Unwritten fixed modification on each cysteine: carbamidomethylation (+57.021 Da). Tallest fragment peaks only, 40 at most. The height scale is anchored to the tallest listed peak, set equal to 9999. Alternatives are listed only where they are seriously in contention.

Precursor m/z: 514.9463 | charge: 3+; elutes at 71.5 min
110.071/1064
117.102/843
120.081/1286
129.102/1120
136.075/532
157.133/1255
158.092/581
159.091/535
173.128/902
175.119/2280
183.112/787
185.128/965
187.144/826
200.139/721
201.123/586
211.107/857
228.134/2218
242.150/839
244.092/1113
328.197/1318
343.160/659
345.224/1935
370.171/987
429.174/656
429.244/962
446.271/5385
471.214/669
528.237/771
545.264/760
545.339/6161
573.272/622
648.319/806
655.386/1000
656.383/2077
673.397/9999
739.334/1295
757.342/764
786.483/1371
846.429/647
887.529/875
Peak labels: 175.119 -> y1 +R, 345.224 -> y3 +GL, 446.271 -> y4 +T, 545.339 -> y5 +V, 673.397 -> y6 +Q, 786.483 -> y7 +L, 887.529 -> y8 +T, 228.134 -> b2 +VQ, 343.160 -> b3 +D, 471.214 -> b4 +Q, 528.237 -> b5 +G, 757.342 -> b7 +QT, 158.092 -> y1-NH3, 328.197 -> y3-NH3, 429.244 -> y4-NH3, 655.386 -> y6-H2O, 211.107 -> b2-NH3, 739.334 -> b7-H2O, 200.139 -> a2, 173.128 -> internal VT-CO, 183.112 -> internal VT-H2O, 201.123 -> internal VT, 242.150 -> internal LQ, 244.092 -> internal QD, 429.174 -> internal QDQG
Top hit: VQDQGQTLQVTGLR, 0.99
Modifications: none
Formula: C64H111N21O23
Monoisotopic mass: 1541.8162 Da
Mass error: +0.6 ppm
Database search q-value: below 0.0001
Protein match: Aldehyde dehydrogenase family 16 member A1 (Aldh16a1, Q571I9)
Residues: 638-651
Taxon: Mus musculus
Order not shown by the fragments: V1-Q2, G12-L13

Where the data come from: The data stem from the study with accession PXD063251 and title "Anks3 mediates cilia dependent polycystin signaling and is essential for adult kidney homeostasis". The sample was taken from Mus musculus. Experimental condition: strain: Pkd1 flox/flox; Pax8rtTA; TetOCre; material: primary kidney cell culture; extract: anti-Anks3 immunoprecipitate, 75 kDa gel band. Enzyme used for proteolysis: trypsin. The instrument in this experiment was Q Exactive Plus.